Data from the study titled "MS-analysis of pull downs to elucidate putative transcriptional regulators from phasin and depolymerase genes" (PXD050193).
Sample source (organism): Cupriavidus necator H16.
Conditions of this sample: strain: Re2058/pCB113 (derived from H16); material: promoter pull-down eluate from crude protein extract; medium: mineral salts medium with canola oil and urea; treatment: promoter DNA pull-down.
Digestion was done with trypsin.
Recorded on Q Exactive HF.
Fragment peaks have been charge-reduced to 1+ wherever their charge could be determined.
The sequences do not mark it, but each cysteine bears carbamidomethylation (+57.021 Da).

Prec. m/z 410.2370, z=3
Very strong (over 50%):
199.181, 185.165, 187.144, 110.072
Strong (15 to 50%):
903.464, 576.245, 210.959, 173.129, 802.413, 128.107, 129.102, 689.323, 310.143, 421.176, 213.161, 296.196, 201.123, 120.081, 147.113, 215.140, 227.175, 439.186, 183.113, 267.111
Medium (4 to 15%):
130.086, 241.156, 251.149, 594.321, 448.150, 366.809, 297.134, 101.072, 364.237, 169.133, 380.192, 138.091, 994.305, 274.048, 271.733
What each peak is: 110.072 Imm-H, 129.102 y1-H2O, 130.086 y1-NH3, 147.113 y1, 173.129 internal VT-CO, 183.113 internal VT-H2O, 185.165 internal LV-CO, 187.144 internal TL-CO, 199.181 a2, 201.123 internal VT, 213.161 internal LV, 215.140 internal TL, 227.175 b2, 251.149 internal LH, 267.111 internal HE, 310.143 y2, 364.237 internal LLH, 380.192 internal LHE, 421.176 y3-H2O, 439.186 y3, 576.245 y4, 689.323 y5, 802.413 y6, 903.464 y7
Peptide: ILVTLLHEM(diox)K
P(correct): 90%
Modified residues: dioxidation on M9 | Elemental formula: C55H97N13O16S | Calculated monoisotopic mass: 1227.6897 Da | Error: -0.4 ppm | Backbone bonds with an ion: 8 of 9 | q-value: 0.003 | Source protein: Acetyl-CoA acetyltransferase (phaA, P14611) | Protein positions: 358-367 | Species: Cupriavidus necator | Stretches of unproven order: none